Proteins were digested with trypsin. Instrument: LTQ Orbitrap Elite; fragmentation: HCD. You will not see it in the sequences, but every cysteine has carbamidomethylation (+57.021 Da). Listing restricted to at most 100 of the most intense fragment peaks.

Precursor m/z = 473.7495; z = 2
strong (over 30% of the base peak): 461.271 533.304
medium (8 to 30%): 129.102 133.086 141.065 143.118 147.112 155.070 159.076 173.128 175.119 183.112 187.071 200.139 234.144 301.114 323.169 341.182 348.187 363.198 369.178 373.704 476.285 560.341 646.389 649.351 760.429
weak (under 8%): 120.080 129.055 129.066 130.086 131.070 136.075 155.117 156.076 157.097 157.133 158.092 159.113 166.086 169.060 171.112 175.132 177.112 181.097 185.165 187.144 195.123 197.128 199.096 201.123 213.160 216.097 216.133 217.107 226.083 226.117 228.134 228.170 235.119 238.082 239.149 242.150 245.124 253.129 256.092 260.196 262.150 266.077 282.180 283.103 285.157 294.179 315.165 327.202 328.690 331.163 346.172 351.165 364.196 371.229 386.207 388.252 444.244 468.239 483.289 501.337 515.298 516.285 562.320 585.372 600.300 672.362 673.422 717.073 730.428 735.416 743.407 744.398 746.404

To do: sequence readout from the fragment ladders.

Converting the precursor at m/z 473.7495 (2+) to neutral mass gives 945.484 Da.

Reading the y ions from the C-terminus, with water plus a proton (19.018) as the start:
y1 175.119: +156.101 = R
y2 262.150: +87.031 = S
y3 363.198: +101.048 = T
y4 476.285: +113.087 = L/I
y5 533.304: +57.019 = G
y6 646.389: +113.085 = L/I
y7 760.429: +114.040 = N
What is left from the last y ion to MH+: 186.06 = a gap that could be W, or A + D, or E + G

b series, N-terminal residue first, counted from a proton (1.007):
b? 187.071: +186.064 = a gap that could be W, or A + D, or E + G
b? 301.114: +114.043 = N

What the steps support is [186.064 Da]NLGLTSR; they leave the rest open. L = Leu or Ile.

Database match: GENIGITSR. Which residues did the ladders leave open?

186.064 Da is GE, whose residues add up to 186.064.
Total: 945.488 Da calculated, 945.484 Da from the precursor.

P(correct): 99%
Peak labels: 158.092 -> y1-17, 159.076 -> a2, 169.060 -> b2-18, 175.119 -> y1, 187.071 -> b2, 245.124 -> y2-17, 262.150 -> y2, 283.103 -> b3-18, 285.157 -> internal NIG, 301.114 -> b3, 346.172 -> y3-17, 363.198 -> y3, 476.285 -> y4, 515.298 -> y5-18, 533.304 -> y5, 646.389 -> y6, 743.407 -> y7-17, 760.429 -> y7
Probably mixed in: EGSLVINSK/2 at m/z 473.76, with 147.112 -> y1, 234.144 -> y2, 348.187 -> y3, 461.271 -> y4, 560.341 -> y5, 673.422 -> y6